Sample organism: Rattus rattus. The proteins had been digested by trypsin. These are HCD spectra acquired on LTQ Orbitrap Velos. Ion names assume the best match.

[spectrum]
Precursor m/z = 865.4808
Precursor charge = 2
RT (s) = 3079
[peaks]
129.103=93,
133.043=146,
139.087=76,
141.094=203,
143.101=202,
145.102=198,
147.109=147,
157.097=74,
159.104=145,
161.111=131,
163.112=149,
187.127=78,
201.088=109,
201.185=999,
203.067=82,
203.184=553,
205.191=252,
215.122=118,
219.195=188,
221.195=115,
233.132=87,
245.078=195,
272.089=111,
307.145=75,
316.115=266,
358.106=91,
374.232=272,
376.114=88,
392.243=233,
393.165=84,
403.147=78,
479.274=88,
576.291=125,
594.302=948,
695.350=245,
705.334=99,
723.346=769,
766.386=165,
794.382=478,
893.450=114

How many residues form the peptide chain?
Number of residues: 10.

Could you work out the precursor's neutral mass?
Neutral mass: 1728.947 Da; formula: (m/z − 1.00728) × 2.

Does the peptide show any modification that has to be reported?
Yes, list an iTRAQ 8-plex tag on the N-terminus, carbamidomethylation on C9 and an iTRAQ 8-plex tag on K10.

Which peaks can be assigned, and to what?
b1 392.243
b2 479.274
b3 594.302
b4 723.346
b5 794.382
b6 893.450
b3-H2O 576.291
b4-H2O 705.334
a4 695.350
a5 766.386
int. DEA 316.115
int. SDEA 403.147
C(cam) immonium 133.043

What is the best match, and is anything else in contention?
(itraq8)-SSDEAVILC(cam)K(itraq8)
Estimated confidence: 0.99
Also possible: none close

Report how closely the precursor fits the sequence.
By calculation the m/z is 865.4843, which means an error of -4.1 ppm.

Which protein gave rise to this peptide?
26S proteasome non-ATPase regulatory subunit 13 (Psmd13, B0BN93, Rattus norvegicus), residues 106 to 115.

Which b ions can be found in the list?
b1, b2, b3, b4, b5 and b6.